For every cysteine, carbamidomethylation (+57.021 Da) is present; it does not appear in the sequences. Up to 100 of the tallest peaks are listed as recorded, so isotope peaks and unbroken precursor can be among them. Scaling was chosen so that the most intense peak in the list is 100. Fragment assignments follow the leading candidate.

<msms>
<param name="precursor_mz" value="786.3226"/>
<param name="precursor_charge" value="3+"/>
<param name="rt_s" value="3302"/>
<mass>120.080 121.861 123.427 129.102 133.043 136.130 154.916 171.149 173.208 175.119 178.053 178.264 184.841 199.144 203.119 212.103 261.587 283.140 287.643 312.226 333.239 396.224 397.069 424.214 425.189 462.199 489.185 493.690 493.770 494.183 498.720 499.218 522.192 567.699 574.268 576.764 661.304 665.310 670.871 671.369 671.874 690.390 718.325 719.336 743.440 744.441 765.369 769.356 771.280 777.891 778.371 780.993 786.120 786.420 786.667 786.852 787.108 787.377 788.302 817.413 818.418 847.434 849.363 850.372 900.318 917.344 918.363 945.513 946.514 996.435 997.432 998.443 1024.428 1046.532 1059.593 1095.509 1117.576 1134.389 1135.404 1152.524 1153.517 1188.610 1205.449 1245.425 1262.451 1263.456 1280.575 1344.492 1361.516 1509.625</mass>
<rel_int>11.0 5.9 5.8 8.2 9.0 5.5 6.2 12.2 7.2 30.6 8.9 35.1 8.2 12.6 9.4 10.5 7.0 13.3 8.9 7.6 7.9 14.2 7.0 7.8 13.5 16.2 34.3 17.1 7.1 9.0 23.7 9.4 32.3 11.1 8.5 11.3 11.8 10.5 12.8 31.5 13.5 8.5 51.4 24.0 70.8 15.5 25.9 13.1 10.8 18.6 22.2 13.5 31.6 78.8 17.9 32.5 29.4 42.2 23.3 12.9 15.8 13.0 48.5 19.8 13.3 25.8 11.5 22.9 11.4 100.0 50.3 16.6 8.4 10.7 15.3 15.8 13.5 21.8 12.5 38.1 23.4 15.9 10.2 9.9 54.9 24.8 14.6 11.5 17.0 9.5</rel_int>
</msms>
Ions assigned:
- 175.119: y1
- 574.268: y4
- 287.643: y4^2
- 661.304: y5
- 718.325: y6
- 849.363: y7
- 425.189: y7^2
- 996.435: y8
- 498.720: y8^2
- 1095.509: y9
- 1152.524: y10
- 576.764: y10^2
- 1280.575: y12
- 489.185: b3
- 788.302: b6
- 917.344: b7
- 1134.389: b9
- 567.699: b9^2
- 1262.451: b11
- 1361.516: b12
- 771.280: b6-NH3
- 900.318: b7-NH3
- 1245.425: b11-NH3
- 1344.492: b12-NH3
- 120.080: Imm-F
- 133.043: Imm-C(cam)
- 499.218: y8^2 isotope
- 850.372: y7 isotope
- 997.432: y8 isotope
- 998.443: y8 2nd isotope
- 1153.517: y10 isotope
- 1263.456: b11 isotope
Top candidate: (+43.01)-RECPSDECGAGVFMGSHFDR
ID confidence: moderate, 80%
Could also be: other, very weak, 20%

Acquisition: Species of origin: Mus musculus. The study profiles the protein composition of 80S monosomes purified from nine adult mouse tissues to look for tissue-specific ribosome heterogeneity. It also profiles testes at 1, 2, 3 and 4 weeks after birth to follow ribosome composition during testis development. 80S monosomes isolated; proteins extracted in urea buffer, trypsin digested, desalted on tC18 Sep-Pak; nanoLC (Easy-nLC 1200, PepMap C18 trap and 25 cm analytical column) coupled to Orbitrap Fusion Lumos. The sample: material: liver; time: adult; extract: 80S ribosome (monosome) proteins. Proteins were digested with trypsin. Mass spectrometer: Orbitrap Fusion Lumos. Fragmentation method: HCD.